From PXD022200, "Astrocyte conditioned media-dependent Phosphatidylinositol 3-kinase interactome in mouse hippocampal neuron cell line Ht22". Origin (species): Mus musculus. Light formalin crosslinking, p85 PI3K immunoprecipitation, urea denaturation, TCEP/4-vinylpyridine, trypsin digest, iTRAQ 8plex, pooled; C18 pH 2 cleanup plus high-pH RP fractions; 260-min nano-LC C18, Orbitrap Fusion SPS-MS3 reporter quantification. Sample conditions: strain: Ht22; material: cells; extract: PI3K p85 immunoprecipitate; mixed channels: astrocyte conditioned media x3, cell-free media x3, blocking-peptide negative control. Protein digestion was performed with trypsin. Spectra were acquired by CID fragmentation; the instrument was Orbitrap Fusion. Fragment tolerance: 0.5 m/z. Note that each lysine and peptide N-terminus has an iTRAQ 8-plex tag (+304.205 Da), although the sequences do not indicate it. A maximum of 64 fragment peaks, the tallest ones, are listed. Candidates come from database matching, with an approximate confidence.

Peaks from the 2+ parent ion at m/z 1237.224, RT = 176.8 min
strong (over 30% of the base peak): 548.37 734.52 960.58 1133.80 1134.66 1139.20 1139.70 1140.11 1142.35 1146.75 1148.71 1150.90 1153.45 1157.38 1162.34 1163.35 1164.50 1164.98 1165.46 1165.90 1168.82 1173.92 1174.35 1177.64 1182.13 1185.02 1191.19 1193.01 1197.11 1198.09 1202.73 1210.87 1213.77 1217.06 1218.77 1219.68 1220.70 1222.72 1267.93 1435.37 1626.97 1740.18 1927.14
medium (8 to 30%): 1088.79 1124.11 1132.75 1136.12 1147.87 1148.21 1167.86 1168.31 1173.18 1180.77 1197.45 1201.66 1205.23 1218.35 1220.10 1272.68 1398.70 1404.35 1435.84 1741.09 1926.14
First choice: LEDVAQLQALLQIWPK
Reliability: good, 90%
Other contenders: none close
PTMs: only the fixed ones; Elemental formula: C101[13C]14H189N27[15N]2O30; Calculated mass: 2472.4566 Da; Cleavages seen: 6 of 15; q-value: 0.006; Protein: Phosphatidylinositol 4,5-bisphosphate 3-kinase catalytic subunit beta isoform (Pik3cb, Q8BTI9); Residues: 579-594; Species: Mus musculus; Neutral mass: 2472.433 Da; Residues the ladder does not order: L1-E2, D3-Q6, L7-L10, L11-Q12, P15-K16
Assigned peaks: 548.37 = y2; 734.52 = y3; 1088.79 = y6; 1927.14 = y14; 960.58 = b6; 1626.97 = b12; 1740.18 = b13; 1926.14 = b14; 1201.66 = b8 or y7; 1272.68 = b9 or y8; 1741.09 = b13 M+1